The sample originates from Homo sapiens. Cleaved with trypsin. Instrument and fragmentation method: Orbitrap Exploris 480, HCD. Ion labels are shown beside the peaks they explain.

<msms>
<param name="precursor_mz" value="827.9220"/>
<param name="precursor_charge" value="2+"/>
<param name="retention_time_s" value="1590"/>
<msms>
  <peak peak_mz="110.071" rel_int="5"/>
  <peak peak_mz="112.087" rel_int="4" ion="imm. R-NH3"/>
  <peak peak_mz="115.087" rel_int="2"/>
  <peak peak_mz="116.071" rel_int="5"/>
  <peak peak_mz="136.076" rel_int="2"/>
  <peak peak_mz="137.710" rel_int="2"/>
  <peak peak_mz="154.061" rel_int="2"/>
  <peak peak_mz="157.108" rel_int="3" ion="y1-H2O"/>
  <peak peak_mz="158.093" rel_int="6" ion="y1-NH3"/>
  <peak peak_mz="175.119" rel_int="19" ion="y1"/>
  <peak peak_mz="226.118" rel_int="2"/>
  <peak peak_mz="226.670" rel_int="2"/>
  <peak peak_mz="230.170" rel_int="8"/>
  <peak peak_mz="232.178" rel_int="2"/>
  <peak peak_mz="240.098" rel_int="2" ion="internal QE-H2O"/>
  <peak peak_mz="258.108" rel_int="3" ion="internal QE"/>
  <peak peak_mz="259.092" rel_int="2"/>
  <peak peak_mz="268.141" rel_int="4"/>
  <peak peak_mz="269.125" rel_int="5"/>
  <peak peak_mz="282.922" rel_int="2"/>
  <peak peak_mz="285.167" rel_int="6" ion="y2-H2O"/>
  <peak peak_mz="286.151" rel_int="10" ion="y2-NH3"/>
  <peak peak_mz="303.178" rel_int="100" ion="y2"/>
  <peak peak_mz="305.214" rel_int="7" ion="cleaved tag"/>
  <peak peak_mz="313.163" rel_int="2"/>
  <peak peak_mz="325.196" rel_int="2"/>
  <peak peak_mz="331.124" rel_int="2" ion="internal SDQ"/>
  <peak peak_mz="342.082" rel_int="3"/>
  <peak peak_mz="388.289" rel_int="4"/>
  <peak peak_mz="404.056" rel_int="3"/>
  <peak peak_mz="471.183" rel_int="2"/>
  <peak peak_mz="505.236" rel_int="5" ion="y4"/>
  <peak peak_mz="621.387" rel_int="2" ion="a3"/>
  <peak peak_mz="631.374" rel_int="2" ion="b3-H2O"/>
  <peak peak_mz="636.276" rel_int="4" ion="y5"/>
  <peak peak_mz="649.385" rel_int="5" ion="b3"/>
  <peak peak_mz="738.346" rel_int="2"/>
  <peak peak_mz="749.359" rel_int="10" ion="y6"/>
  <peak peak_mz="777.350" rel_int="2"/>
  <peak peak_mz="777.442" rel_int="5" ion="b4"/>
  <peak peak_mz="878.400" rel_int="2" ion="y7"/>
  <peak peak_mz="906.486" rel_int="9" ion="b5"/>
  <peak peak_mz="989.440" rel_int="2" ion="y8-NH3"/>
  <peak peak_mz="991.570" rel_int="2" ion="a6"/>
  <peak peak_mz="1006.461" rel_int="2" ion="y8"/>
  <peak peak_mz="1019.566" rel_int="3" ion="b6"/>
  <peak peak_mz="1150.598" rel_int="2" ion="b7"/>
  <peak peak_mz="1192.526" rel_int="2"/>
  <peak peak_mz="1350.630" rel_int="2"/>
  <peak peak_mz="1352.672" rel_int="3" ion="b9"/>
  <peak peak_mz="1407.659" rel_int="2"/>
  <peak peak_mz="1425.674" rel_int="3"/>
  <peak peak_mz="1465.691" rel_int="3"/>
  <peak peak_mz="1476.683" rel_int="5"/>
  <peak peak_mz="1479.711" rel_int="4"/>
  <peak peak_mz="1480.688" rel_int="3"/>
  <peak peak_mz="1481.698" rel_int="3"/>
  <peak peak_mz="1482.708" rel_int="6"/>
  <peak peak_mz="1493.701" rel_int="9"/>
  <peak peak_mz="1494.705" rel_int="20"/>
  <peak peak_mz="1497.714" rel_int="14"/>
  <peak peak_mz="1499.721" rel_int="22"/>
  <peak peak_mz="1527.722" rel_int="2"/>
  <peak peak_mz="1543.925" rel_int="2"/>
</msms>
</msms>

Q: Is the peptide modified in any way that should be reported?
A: Yes, acetylation on the N-terminus and a TMTpro tag on K3.

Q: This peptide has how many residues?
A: Peptide length = 11 residues.

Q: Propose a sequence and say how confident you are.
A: (+42.01)-SSK(+304.21)QEIMSDQR (99%)

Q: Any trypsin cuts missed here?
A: The sequence shows 1: after K3.